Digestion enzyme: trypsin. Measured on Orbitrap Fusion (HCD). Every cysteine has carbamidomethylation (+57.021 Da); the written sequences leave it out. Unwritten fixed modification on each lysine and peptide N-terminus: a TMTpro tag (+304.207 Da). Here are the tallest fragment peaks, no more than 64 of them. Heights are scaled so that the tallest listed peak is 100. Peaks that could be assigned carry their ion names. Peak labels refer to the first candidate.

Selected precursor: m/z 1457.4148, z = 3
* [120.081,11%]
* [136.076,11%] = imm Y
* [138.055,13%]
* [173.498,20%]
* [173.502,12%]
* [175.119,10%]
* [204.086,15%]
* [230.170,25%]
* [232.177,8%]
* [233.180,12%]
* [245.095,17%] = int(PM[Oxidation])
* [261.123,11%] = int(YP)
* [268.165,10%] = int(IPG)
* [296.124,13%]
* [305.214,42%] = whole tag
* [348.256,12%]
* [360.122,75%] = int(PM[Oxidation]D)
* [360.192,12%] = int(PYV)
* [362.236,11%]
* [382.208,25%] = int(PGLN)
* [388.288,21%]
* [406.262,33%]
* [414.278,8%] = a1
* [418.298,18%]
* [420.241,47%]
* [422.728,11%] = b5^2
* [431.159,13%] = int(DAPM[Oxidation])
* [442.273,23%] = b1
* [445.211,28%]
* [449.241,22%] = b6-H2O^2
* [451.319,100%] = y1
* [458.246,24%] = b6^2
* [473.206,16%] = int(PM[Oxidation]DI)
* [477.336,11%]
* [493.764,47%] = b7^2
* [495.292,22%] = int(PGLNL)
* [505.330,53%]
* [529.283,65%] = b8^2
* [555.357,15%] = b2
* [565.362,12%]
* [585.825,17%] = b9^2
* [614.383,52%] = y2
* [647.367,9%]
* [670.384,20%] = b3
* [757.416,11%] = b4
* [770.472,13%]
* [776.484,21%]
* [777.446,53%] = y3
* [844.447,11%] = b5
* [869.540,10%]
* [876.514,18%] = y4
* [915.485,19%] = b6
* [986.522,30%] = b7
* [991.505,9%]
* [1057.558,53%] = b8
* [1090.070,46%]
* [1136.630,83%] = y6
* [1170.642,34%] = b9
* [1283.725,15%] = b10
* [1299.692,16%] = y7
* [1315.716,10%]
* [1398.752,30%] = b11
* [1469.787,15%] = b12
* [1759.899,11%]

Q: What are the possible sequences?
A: HLDSSAAAIIDAPM[Oxidation]DIPGLNLSQQEYYPYVYYK
Est. probability: 0.98

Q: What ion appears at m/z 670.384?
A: The ion b3 accounts for m/z 670.384: the first 3 residues (HLD), charge 1+.

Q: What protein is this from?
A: V-type proton ATPase subunit C 1 (Atp6v1c1, Q5FVI6), residues 341 to 373; the same sequence is also encoded elsewhere (other genes: 1).

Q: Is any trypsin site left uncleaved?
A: Zero missed sites.

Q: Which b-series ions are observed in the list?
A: b1, b2, b3, b4, b5, b6, b7, b8, b9, b10, b11 and b12.